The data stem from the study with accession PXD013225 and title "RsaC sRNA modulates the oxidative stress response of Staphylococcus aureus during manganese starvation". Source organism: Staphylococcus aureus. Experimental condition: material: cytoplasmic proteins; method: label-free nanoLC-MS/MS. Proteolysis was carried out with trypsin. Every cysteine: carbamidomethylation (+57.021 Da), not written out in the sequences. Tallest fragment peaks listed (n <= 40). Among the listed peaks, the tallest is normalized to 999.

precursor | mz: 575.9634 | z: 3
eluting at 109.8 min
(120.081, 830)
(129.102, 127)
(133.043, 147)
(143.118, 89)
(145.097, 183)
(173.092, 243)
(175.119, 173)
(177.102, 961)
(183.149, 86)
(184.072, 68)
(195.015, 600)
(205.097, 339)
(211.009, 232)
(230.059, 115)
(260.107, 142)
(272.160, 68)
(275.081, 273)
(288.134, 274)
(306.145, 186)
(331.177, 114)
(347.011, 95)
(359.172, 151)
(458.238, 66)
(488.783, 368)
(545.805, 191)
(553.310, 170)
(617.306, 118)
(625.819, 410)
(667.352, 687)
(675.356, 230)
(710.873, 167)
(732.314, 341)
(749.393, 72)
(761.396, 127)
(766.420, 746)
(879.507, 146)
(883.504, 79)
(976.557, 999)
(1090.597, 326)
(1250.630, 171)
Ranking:
1. GFTAVCNPLVNSYKR (0.99)
Modified residues: only the fixed ones; Calculated mass: 1724.8668 Da; Precursor mass error: +0.9 ppm; Explained intensity: 85%; Cleavages seen: 11 of 14; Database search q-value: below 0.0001; Order taken from the database: G1-F2, S12-K14
What each peak is:
(120.081, 830) = imm F
(129.102, 127) = ?
(133.043, 147) = imm C(cam)
(143.118, 89) = ?
(145.097, 183) = internal TA-CO
(173.092, 243) = internal TA
(175.119, 173) = y1
(177.102, 961) = a2
(183.149, 86) = ?
(184.072, 68) = ?
(195.015, 600) = ?
(205.097, 339) = b2
(211.009, 232) = ?
(230.059, 115) = ?
(260.107, 142) = internal VC
(272.160, 68) = internal TAV
(275.081, 273) = internal CN
(288.134, 274) = b3-H2O
(306.145, 186) = b3
(331.177, 114) = ?
(347.011, 95) = ?
(359.172, 151) = b4-H2O
(458.238, 66) = b5-H2O
(488.783, 368) = y8 2+
(545.805, 191) = y9 2+
(553.310, 170) = y4
(617.306, 118) = y10-NH3 2+
(625.819, 410) = y10 2+
(667.352, 687) = y5
(675.356, 230) = y11 2+
(710.873, 167) = y12 2+
(732.314, 341) = b7-H2O
(749.393, 72) = y6-NH3
(761.396, 127) = y13 2+
(766.420, 746) = y6
(879.507, 146) = y7
(883.504, 79) = ?
(976.557, 999) = y8
(1090.597, 326) = y9
(1250.630, 171) = y10